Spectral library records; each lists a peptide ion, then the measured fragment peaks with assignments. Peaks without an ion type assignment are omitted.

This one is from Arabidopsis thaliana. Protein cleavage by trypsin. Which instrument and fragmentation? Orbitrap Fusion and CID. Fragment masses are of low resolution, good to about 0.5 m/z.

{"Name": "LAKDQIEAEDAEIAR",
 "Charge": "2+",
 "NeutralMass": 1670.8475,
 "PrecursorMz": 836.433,
 "ms2": [[1359.53, 25, "y12"], [1244.56, 20, "y11"], [1116.53, 26, "y10"], [1003.55, 100, "y9"], [980.62, 12, "b9-18"], [875.53, 11, "y8 13C"], [874.51, 43, "y8"], [827.84, 34, "precursor-18^2"], [803.38, 30, "y7"], [798.57, 13, "b7"], [780.07, 21, "y14^2"], [744.39, 72, "y13^2"], [674.46, 10, "y6"], [669.53, 31, "b6"], [652.34, 12, "b6-17"], [559.21, 39, "y5"], [556.21, 13, "b5"], [539.23, 9, "b5-17"], [428.21, 16, "b4"], [359.15, 13, "y3"]]}
How sure: 0.99

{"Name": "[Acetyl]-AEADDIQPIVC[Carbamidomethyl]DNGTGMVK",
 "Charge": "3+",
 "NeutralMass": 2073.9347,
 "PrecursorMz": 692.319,
 "ms2": [[1290.61, 12, "y12"], [981.45, 44, "y9 or y18^2"], [916.90, 61, "y17^2"], [881.39, 80, "y16^2"], [823.71, 35, "y15^2"], [709.74, 60, "y13^2"], [658.21, 24, "b6 13C"], [657.34, 69, "b6"], [645.79, 100, "y12^2"], [639.28, 13, "b6-18"], [544.17, 60, "b5"], [540.76, 31, "y10^2"], [535.28, 14, "y5"], [491.24, 40, "y9^2"], [429.07, 12, "b4"], [314.08, 28, "b3"], [242.98, 28, "b2"]]}
How sure: 0.99